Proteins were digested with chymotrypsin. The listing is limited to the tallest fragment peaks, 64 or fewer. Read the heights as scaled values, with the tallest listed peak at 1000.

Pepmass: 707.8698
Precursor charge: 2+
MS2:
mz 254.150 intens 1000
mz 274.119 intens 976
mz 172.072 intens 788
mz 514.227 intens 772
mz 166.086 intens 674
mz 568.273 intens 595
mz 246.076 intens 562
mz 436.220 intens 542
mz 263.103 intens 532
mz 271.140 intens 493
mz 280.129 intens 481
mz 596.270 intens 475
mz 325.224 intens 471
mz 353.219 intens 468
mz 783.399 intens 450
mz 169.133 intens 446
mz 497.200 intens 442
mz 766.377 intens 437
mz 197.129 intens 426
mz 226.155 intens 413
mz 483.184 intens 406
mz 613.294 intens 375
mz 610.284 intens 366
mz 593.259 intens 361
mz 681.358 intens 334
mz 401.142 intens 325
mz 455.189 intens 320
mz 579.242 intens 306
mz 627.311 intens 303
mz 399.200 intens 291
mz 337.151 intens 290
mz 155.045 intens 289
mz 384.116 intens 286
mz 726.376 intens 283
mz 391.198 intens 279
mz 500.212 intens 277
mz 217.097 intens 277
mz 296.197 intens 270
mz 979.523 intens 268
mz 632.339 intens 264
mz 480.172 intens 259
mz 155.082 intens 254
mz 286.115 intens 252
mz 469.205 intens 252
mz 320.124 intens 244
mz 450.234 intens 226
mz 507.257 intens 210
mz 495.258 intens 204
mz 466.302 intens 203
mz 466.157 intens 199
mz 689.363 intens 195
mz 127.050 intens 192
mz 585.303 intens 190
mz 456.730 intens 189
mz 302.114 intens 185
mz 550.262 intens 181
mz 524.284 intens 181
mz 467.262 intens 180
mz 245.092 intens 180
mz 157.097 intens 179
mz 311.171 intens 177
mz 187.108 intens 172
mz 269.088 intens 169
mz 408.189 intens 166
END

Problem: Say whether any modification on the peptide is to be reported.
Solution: Negative.

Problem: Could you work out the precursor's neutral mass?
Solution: 1413.725 Da, where the mass equals 2 times (m/z − 1.00728).

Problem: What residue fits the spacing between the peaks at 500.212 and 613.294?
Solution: Here the gap is 113.082, a match for leucine or isoleucine (L/I) with its residue mass of 113.084.

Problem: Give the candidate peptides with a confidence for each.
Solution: {"VDGNNLLGPVVGNF": 0.99}

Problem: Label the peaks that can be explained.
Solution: 166.09 -> y1; 280.13 -> y2; 337.15 -> y3; 436.22 -> y4; 632.34 -> y6; 689.36 -> y7; 500.21 -> b5; 613.29 -> b6; 726.38 -> b7; 783.40 -> b8; 979.52 -> b10; 263.10 -> y2-17; 320.12 -> y3-17; 483.18 -> b5-17; 596.27 -> b6-17; 766.38 -> b8-17; 187.11 -> a2; 585.30 -> a6; 254.15 -> int(GPV); 271.14 -> int(VGN); 286.12 -> int(GNN); 296.20 -> int(PVV); 353.22 -> int(GPVV); 399.20 -> int(GNNL); 401.14 -> int(DGNN); 467.26 -> int(PVVGN)

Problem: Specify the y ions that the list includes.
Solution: y1, y2, y3, y4, y6 and y7.

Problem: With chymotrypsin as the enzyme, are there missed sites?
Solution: It contains 2, located after L6 and L7.